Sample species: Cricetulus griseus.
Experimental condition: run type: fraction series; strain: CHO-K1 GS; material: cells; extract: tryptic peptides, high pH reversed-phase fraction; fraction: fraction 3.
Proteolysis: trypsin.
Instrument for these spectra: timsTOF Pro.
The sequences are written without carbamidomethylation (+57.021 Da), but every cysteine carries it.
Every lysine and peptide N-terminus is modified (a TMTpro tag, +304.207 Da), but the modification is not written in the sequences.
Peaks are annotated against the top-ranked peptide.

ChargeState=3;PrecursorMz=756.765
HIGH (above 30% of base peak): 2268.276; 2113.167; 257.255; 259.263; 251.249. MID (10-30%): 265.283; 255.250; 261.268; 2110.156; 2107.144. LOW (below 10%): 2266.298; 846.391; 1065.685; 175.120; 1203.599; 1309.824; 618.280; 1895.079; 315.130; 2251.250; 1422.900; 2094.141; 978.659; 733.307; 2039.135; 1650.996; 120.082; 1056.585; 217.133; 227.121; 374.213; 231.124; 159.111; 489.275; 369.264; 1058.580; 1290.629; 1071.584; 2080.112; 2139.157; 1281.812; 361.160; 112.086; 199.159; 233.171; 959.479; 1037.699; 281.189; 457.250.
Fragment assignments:
112.086,immonium R-NH3
120.082,immonium F
175.120,y1
369.264,b1++
374.213,y3
618.280,y5
733.307,y6
846.391,y7
959.479,y8
978.659,b3
1037.699,a4
1065.685,b4
1203.599,y10
1281.812,a6
1290.629,y11
1309.824,b6
1422.900,b7
1650.996,b9
1895.079,b11
2094.141,b13
2268.276,p
Putative peptide: KLQSPFILDEDQAR
Reliability: 90%
Could also be: nothing close
Matched intensity: 36% | Cleavages seen: 9 of 13 | Neutral mass: 2267.273 Da | Residues whose order the peaks leave open: L2-Q3, P5-F6, E10-D11, Q12-A13